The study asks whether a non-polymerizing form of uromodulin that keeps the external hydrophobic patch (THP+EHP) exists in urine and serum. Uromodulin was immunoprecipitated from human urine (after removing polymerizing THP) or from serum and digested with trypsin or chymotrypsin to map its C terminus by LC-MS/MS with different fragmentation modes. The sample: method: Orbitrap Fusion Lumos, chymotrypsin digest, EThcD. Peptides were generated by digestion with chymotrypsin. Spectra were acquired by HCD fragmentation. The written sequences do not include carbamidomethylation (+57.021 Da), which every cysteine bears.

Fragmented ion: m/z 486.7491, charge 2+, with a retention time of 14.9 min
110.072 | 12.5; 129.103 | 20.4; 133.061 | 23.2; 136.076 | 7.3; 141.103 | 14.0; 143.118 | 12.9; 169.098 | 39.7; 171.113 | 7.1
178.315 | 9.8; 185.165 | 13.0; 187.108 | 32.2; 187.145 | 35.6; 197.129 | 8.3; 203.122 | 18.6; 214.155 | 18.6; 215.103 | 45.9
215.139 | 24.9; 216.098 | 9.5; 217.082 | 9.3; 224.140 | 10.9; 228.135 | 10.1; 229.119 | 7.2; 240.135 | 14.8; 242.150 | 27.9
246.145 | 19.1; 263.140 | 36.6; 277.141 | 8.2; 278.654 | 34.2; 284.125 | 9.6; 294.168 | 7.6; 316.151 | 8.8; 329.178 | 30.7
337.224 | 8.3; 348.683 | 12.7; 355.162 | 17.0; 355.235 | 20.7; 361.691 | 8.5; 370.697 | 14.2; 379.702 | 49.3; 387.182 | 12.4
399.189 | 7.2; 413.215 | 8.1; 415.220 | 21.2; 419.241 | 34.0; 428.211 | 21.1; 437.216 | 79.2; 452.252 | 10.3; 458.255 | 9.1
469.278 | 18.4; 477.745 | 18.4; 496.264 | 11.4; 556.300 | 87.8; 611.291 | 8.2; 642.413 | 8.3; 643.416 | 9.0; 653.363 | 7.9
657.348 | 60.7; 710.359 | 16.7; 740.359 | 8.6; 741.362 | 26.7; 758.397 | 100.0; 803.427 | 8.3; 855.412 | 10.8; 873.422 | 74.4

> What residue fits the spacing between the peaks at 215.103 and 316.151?
Observed difference: 101.048. Matching residue: threonine (T). Residue mass: 101.048.

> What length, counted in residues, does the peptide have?
It has 8 residues.

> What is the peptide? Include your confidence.
VN[+0.9840]TTHRPF - 99%

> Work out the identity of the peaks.
110.072 immonium H | 187.108 a2 | 215.103 b2 | 217.082 int. N[+0.9840]T | 263.140 y2 | 278.654 y4^2 | 294.168 int. HR | 316.151 b3 | 329.178 y5^2 | 370.697 y6-18^2 | 379.702 y6^2 | 399.189 b4-18 | 419.241 y3 | 428.211 y7-18^2 | 437.216 y7^2 | 477.745 precursor-18^2 | 496.264 int. TTHR | 556.300 y4 | 657.348 y5 | 710.359 b6 | 758.397 y6 | 855.412 y7-18 | 873.422 y7

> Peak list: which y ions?
y2, y3, y4, y5, y6 and y7.

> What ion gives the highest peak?
The signal at m/z 758.397 corresponds to y6, namely the last 6 residues (TTHRPF), charge 1+.

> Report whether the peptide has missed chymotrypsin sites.
No.